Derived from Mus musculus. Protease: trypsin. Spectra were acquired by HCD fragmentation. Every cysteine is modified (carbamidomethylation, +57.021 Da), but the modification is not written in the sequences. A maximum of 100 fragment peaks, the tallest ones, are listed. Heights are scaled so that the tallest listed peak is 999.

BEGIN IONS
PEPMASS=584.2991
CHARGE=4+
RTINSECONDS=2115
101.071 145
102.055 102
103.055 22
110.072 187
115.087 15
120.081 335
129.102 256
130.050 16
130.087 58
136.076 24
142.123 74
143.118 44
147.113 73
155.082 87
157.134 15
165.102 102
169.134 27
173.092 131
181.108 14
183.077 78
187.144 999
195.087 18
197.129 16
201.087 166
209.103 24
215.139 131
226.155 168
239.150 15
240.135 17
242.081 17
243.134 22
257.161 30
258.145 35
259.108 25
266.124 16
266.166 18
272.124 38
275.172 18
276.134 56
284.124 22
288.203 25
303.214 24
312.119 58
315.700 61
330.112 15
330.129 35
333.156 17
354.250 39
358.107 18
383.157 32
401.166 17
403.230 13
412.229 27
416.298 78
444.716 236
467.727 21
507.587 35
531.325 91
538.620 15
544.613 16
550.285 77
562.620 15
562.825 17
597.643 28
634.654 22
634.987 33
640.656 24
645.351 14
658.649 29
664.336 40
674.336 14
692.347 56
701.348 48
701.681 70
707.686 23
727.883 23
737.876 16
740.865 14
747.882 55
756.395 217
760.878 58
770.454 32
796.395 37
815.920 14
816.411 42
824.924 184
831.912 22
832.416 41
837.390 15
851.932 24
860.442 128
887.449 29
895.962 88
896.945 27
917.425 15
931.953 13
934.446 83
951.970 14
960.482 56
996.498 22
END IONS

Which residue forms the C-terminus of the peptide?
K, that is, lysine.

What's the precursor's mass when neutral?
2333.167 Da. Working: subtract the proton mass 1.00728 from the m/z, then multiply by 4.

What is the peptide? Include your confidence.
- TIEAEAAHGTVTRHYREHQK	99%

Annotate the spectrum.
101.071 immonium Q, 102.055 immonium E, 110.072 immonium H, 129.102 y1-H2O, 130.087 y1-NH3, 136.076 immonium Y, 147.113 y1, 173.092 int(EA-CO), 181.108 int(AH-CO), 183.077 int(EA-H2O), 187.144 a2, 195.087 int(HG), 197.129 b2-H2O, 201.087 int(EA), 209.103 int(AH), 215.139 b2, 243.134 int(IE), 257.161 y2-H2O, 258.145 y2-NH3, 266.124 int(HQ), 272.124 int(AEA), 275.172 y2, 312.119 int(EAE-H2O), 330.129 int(EAE), 401.166 int(EAEA), 412.229 y3, 550.285 y13^3, 597.643 y15^3, 640.656 y16^3, 664.336 y17^3, 727.883 y11^2, 737.876 b14^2, 747.882 y12-NH3^2, 756.395 y12^2, 815.920 y13-H2O^2, 816.411 y13-NH3^2, 824.924 y13^2, 851.932 y14-NH3^2, 860.442 y6, 887.449 y15-NH3^2, 895.962 y15^2, 951.970 y16-NH3^2, 960.482 y16^2

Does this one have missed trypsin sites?
The sequence shows 2: after R13 and R16.